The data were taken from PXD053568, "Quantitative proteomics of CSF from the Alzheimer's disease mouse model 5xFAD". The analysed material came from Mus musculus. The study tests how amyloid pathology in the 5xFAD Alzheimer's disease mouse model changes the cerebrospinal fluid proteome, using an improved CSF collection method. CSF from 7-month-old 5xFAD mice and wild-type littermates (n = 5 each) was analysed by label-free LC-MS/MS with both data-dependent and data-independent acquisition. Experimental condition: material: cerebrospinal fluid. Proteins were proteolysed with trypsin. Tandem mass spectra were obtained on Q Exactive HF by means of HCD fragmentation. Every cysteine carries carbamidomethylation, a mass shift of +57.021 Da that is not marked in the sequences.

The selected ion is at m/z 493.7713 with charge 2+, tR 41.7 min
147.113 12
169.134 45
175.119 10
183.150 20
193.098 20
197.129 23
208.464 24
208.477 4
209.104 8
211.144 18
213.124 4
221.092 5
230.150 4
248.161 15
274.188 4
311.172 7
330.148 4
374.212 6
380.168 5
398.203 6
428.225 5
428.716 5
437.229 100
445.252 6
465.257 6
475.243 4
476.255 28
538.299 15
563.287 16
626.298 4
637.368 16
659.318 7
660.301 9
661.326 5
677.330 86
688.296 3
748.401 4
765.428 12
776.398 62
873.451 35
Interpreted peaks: y1 (147.113), PV-CO internal (169.134), a2 (183.150), PV internal (197.129), b2 (211.144), y2-H2O (230.150), y2 (248.161), PVN internal (311.172), PMT internal (330.148), PVNS internal (398.203), y8-H2O++ (428.225), y8-NH3++ (428.716), y8++ (437.229), y4 (476.255), y5 (563.287), PVNSPM internal (626.298), y6-H2O (659.318), y6-NH3 (660.301), y6 (677.330), y7 (776.398), y8 (873.451)
Call: LPVNSPMTK (0.99)
PTMs: none
Calculated mass: 985.5267 Da
Error: +1.4 ppm
Matched intensity: 76%
Neutral mass: 985.528 Da
Specificity: one end was not made by the enzyme